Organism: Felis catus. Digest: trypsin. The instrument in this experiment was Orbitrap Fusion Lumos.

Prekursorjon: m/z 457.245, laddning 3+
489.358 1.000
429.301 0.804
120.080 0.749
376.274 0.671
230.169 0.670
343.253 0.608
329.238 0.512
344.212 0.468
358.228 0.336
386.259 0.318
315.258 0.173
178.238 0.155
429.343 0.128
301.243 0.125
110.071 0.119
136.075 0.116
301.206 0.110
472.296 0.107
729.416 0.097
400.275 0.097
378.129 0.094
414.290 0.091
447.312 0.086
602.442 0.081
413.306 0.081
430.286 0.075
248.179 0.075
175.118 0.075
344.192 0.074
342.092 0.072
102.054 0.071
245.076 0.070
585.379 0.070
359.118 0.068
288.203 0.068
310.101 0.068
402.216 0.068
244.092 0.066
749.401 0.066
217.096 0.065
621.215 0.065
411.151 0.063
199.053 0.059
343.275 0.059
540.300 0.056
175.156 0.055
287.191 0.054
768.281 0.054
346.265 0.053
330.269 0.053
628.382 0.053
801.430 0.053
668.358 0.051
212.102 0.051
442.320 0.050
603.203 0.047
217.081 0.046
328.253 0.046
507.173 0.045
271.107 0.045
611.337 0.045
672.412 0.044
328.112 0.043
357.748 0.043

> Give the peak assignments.
- 376.274: y1 +K[TMT6plex]
- 489.358: y2 +L
- 602.442: y3 +I
- 378.129: b3 +FDD
- 507.173: b4 +E
- 621.215: b5 +N
- 768.281: b6 +F
- 603.203: b5-H2O
- 359.118: int(DEN)
- 102.054: E immonium
- 120.080: F immonium
- 230.169: tag ion

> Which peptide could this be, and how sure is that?
FDDENFILK[TMT6plex]
Probability: 99%

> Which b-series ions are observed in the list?
b3, b4, b5 and b6.

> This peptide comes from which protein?
Peptidyl-prolyl cis-trans isomerase A (PPIA, Q8HXS3), residues 83 to 91 (not unique: other genes encoding it, 4).